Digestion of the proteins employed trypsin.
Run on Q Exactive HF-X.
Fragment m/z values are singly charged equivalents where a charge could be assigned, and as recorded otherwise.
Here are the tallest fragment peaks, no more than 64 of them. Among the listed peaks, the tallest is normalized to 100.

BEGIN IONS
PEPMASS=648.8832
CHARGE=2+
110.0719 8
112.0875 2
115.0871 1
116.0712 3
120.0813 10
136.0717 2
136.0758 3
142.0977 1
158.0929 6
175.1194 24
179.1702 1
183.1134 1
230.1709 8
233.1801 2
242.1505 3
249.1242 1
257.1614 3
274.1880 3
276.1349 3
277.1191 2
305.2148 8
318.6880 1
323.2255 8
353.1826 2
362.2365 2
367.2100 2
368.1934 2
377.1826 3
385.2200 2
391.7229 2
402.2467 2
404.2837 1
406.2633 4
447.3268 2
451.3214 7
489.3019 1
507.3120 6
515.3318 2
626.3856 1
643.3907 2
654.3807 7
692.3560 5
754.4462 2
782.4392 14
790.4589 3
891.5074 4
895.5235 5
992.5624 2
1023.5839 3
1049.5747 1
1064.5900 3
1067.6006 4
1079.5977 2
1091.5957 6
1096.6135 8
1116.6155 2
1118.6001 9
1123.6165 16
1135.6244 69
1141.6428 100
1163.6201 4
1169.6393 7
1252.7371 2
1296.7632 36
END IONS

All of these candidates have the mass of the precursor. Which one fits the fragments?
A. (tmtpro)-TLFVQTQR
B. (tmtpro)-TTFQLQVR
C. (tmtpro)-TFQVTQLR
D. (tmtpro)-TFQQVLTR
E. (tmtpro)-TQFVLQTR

The answer is B, (tmtpro)-TTFQLQVR.

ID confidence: almost certain
Explained peaks:
- imm. R-17, 112.0875
- imm. F, 120.0813
- y1-17, 158.0929
- y1, 175.1194
- y2-17, 257.1614
- y2, 274.1880
- tag ion, 305.2148
- int TFQ, 377.1826
- y3-17, 385.2200
- y3, 402.2467
- b1, 406.2633
- b2-18, 489.3019
- b2, 507.3120
- y4, 515.3318
- a3, 626.3856
- y5, 643.3907
- b3, 654.3807
- a4, 754.4462
- b4, 782.4392
- y6, 790.4589
- y7, 891.5074
- b5, 895.5235
- b6, 1023.5839
- parent, 1296.7632